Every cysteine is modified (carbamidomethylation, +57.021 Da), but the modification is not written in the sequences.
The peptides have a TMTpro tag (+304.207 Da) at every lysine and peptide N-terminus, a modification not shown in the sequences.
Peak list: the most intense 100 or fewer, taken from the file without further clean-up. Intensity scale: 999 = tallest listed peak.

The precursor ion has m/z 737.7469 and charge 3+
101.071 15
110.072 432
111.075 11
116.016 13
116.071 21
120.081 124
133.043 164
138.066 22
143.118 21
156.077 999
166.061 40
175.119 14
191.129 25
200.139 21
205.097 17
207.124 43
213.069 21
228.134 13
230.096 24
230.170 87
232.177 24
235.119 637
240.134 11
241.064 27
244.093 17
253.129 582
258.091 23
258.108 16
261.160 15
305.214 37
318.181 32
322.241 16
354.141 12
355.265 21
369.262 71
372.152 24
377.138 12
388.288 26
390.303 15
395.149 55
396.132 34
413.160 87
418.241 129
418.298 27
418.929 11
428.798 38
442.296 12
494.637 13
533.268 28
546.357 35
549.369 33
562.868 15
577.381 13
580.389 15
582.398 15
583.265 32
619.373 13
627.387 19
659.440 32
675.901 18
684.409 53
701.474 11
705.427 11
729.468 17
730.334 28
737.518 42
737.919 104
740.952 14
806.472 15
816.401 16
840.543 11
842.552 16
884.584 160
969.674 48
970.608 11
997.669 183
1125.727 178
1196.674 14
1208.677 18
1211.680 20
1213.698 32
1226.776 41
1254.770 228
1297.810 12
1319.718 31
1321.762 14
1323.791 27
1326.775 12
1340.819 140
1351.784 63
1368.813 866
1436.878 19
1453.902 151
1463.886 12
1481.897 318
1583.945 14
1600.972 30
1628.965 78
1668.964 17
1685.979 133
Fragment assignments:
- y1, 156.077
- y2, 253.129
- y3, 413.160
- y5, 583.265
- y6, 730.334
- b1 2+, 369.262
- b2, 884.584
- b3, 997.669
- b4, 1125.727
- b5, 1254.770
- b6, 1368.813
- b7, 1481.897
- b8, 1628.965
- b9, 1685.979
- y1-H2O, 138.066
- y2-H2O, 235.119
- y3-H2O, 395.149
- b5-NH3 2+, 619.373
- b6-NH3, 1351.784
- b6-H2O 2+, 675.901
- b7-H2O, 1463.886
- b8-NH3 2+, 806.472
- b9-NH3, 1668.964
- a3, 969.674
- a5, 1226.776
- a6, 1340.819
- a7, 1453.902
- a8, 1600.972
- internal-NI-CO, 200.139
- internal-FG, 205.097
- internal-NI, 228.134
- internal-CP-CO, 230.096
- internal-EN, 244.093
- internal-CP, 258.091
- internal-QE, 258.108
- internal-FI, 261.160
- internal-IFG, 318.181
- internal-QEN-H2O, 354.141
- internal-QEN, 372.152
- Imm-Q, 101.071
- Imm-H, 110.072
- Imm-F, 120.081
- Imm-C(cam), 133.043
- tag ion, 305.214
- Imm-H M+1, 111.075
Possible sequences:
  KFIQENIFGICPH | 0.99
Elemental formula: C90[13C]14H161N21[15N]4O25S
Calculated monoisotopic mass: 2210.2167 Da
Precursor error: +1.0 ppm
From protein: Protein disulfide-isomerase A3 (PDIA3, P30101)
Protein's organism: Homo sapiens
Observed mass: 2210.219 Da
Residues the ladder does not order: none

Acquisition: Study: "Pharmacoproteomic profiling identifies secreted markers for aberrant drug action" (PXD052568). Organism(s): Homo sapiens. Sample details: strain: HepaRG. Protein digestion was performed with trypsin.